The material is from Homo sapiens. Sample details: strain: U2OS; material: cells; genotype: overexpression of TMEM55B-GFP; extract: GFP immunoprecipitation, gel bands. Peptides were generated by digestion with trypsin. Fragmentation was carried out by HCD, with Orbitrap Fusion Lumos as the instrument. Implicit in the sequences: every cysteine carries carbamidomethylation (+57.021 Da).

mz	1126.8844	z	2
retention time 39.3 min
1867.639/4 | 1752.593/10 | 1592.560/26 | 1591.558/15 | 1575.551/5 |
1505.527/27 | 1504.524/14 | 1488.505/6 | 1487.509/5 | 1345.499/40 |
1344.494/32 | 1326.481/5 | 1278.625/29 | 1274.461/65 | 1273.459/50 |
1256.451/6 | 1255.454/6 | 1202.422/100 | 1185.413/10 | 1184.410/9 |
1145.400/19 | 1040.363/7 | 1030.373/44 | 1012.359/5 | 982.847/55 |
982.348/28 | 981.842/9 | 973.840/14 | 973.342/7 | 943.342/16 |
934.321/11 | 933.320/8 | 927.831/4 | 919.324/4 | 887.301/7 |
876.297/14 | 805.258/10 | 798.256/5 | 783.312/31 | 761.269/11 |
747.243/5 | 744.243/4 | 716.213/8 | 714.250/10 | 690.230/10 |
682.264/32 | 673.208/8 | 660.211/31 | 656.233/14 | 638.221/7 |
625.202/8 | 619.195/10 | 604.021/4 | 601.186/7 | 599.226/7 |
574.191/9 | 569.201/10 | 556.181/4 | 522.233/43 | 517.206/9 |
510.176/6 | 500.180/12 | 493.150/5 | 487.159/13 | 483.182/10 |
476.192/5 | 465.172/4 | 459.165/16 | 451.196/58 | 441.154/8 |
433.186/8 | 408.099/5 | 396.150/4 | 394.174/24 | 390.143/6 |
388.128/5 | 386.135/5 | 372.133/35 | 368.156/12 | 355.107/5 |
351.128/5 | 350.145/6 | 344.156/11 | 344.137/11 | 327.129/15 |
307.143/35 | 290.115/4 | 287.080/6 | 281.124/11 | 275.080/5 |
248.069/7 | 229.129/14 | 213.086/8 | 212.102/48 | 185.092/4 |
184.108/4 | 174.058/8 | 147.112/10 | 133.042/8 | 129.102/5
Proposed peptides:
1. (ac)-MDPNCSCATGGSCTCTGSCK: good, 85%
Mods: acetylation on the N-terminus | Calculated monoisotopic mass: 2251.7731 Da | Mass error: -8.4 ppm | Bonds covered: 11 of 19 | Protein match: Metallothionein-1A (MT1A, P04731) | Organism: Homo sapiens | Observed mass: 2251.754 Da | Order not fixed by the main ion series: C7-S12, C13-T16
Fragment assignments: [(129.102, "y1-H2O"), (133.042, "imm. C(cam)"), (147.112, "y1"), (174.058, "b1"), (290.115, "y2-NH3"), (307.143, "y2"), (327.129, "internal DPN"), (372.133, "internal PNC"), (386.135, "b3"), (390.143, "internal CATG"), (394.174, "y3"), (408.099, "internal CSC"), (433.186, "y4-H2O"), (451.196, "y4"), (459.165, "internal PNCS"), (487.159, "internal DPNC"), (500.180, "b4"), (619.195, "internal PNCSC"), (660.211, "b5"), (690.230, "internal PNCSCA"), (747.243, "b6"), (934.321, "y17++"), (973.342, "y8"), (973.840, "y18-H2O++"), (982.847, "y18++"), (1040.363, "y19++"), (1575.551, "y15-H2O"), (1867.639, "y17")]